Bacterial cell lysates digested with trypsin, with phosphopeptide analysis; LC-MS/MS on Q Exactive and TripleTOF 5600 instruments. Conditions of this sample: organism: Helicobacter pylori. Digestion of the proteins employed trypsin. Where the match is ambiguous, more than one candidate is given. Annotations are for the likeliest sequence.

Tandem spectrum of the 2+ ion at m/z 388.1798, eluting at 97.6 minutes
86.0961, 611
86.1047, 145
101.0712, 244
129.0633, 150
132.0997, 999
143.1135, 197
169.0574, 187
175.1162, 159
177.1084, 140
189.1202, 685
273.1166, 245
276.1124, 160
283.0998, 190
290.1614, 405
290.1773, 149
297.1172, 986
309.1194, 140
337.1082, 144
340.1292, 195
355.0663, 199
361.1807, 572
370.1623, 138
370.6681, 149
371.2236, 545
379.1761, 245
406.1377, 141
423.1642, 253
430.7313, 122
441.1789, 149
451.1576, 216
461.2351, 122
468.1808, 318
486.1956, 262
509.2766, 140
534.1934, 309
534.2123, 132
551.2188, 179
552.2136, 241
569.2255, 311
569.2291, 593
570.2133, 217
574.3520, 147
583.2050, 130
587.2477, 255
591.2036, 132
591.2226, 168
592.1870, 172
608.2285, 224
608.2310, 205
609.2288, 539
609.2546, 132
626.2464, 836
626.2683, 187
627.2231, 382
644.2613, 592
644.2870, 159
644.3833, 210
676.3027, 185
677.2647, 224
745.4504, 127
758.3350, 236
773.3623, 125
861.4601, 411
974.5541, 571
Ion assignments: y1 +L 132.0997, y2 +G 189.1202, y5 +GNT 461.2351, b5 486.1956, b6 +T 587.2477, b7 +G 644.2613, b2-H2O 169.0574, b3-H2O 297.1172, b5-H2O 468.1808, b6-H2O 569.2291, b6-NH3 570.2133, b7-H2O 626.2464, p-H2O(2+) 379.1761, int. GNT 273.1166, L/I immonium 86.0961, Q immonium 101.0712
Ranking:
1. EGQGNTGL (strong, 95%)
PTMs: none | Chemical formula: C30H50N10O14 | Monoisotopic mass: 774.3508 Da | Share of listed intensity explained: 41%